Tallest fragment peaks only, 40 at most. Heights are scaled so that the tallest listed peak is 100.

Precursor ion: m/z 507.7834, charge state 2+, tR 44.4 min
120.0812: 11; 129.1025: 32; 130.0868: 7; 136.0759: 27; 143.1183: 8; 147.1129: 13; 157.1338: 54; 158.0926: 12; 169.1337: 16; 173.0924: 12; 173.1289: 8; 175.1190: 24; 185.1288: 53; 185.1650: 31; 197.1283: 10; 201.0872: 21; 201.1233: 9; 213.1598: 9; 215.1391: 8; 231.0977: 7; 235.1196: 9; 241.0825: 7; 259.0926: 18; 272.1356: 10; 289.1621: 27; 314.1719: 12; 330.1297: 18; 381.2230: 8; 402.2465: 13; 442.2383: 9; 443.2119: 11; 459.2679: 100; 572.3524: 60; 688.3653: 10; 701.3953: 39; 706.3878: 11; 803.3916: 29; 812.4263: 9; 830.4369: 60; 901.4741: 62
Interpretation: IAEEIGLGGR
ID confidence: secure
Modified residues: none; Molecular formula: C43H75N13O15; Monoisotopic mass: 1013.5506 Da; Precursor error: +1.7 ppm; Intensity explained: 71%; Bond coverage: 8 of 9; Order not shown by the fragments: none
What each peak is: [(459.2679, "y_5"), (901.4741, "y_9"), (830.4369, "y_8"), (572.3524, "y_6"), (157.1338, "a_2"), (185.1288, "b_2"), (701.3953, "y_7"), (289.1621, "y_3"), (175.1190, "y_1"), (201.0872, "internal-AE"), (330.1297, "internal-AEE"), (259.0926, "internal-EE"), (402.2465, "y_4"), (173.0924, "internal-AE-CO"), (314.1719, "b_3"), (158.0926, "y_1-NH3"), (443.2119, "b_4"), (272.1356, "y_3-NH3"), (812.4263, "y_8-H2O"), (442.2383, "y_5-NH3"), (241.0825, "internal-EE-H2O"), (231.0977, "internal-EE-CO")]

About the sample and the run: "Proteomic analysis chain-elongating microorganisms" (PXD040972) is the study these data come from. Conditions of this sample: organism: Clostridium kluyveri-dominated enrichment culture; material: cell pellet; medium: mineral medium. Enzymatic digestion was performed using trypsin. Acquisition: HCD on Q Exactive.